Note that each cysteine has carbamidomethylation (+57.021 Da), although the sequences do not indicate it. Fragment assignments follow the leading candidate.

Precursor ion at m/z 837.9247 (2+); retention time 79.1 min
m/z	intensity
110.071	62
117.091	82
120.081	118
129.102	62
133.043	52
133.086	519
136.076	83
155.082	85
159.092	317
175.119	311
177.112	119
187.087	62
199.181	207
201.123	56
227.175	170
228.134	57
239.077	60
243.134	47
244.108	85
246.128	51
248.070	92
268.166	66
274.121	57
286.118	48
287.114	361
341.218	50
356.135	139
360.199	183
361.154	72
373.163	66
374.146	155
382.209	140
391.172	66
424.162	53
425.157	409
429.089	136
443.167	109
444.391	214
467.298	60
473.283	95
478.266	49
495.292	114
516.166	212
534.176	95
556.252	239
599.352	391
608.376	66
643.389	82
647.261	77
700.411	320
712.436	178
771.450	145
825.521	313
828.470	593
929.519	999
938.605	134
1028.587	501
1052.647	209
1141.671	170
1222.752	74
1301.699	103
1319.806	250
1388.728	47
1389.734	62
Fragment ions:
133.043 imm. C(cam)
159.092 imm. W
175.119 y1
199.181 internal LL-28
201.123 internal VT
227.175 internal LL
228.134 internal GGL
246.128 internal CL-28
248.070 internal SC
274.121 internal CL
287.114 b2
341.218 internal GGLL
356.135 b3-18
360.199 y3
361.154 internal SCL
374.146 b3
473.283 y4
516.166 b4-18
534.176 b4
643.389 y6
647.261 b5
700.411 y7
771.450 y8
828.470 y9
929.519 y10
1028.587 y11
1141.671 y12
1301.699 y13
1388.728 y14
1389.734 y14 isotope
Best match: [+43.0058]-GWSCLVTGAGGLLGQR (prob. 99%)
Formula: C71H115N23O22S; Theoretical neutral mass: 1673.8308 Da; Share of listed intensity explained: 55%; Protein: 3 beta-hydroxysteroid dehydrogenase/Delta 5-->4-isomerase type 2 (HSD3B2, P26439); Protein's organism: Homo sapiens; Neutral mass: 1673.835 Da

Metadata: Sample origin: Homo sapiens. Sample conditions: clinical group: histologically normal; time: adult; material: adrenal gland; extract: SDS-PAGE gel protein fractionation; method: gel fractionation, LTQ Orbitrap Velos; fraction: 09. Proteolytic enzyme: trypsin. The technique used to fragment the peptides was HCD.